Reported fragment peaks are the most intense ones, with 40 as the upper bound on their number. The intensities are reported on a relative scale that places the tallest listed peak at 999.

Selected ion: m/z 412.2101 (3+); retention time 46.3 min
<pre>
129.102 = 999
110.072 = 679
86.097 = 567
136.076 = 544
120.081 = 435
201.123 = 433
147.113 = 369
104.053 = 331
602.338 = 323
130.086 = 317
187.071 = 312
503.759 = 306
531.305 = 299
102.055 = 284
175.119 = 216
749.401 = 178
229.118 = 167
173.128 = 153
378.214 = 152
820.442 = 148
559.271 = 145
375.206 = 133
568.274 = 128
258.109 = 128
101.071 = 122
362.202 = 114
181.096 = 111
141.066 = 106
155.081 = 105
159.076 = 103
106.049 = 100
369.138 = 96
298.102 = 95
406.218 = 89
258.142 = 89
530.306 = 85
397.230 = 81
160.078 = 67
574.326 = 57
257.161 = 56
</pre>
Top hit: VEGEAFANNRK
P(correct): 0.99
Other possibilities: none found
PTMs: none; Elemental formula: C52H83N17O18; Monoisotopic mass: 1233.6102 Da; Error: -1.4 ppm; Intensity explained: 53%; Bond coverage: 7 of 10; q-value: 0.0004; Source protein: Activator of Hsp90 ATPase AHSA1-like N-terminal domain-containing protein (NEMVEDRAFT_v1g118846, A7SHS1); Observed mass: 1233.608 Da; Order not fixed by the main ion series: G3-E4, N8-R10
Matched peaks: 147.113 is y1, 531.305 is y4, 602.338 is y5, 749.401 is y6, 375.206 is y6^2, 820.442 is y7, 503.759 is y9^2, 568.274 is y10^2, 229.118 is b2, 129.102 is y1-H2O, 130.086 is y1-NH3, 559.271 is y10-H2O^2, 201.123 is a2, 258.142 is a3, 258.109 is GEA internal, 102.055 is E immonium, 120.081 is F immonium

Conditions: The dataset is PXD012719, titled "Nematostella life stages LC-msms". Source species: Nematostella vectensis. Enzyme: trypsin. Setup: Q Exactive, HCD.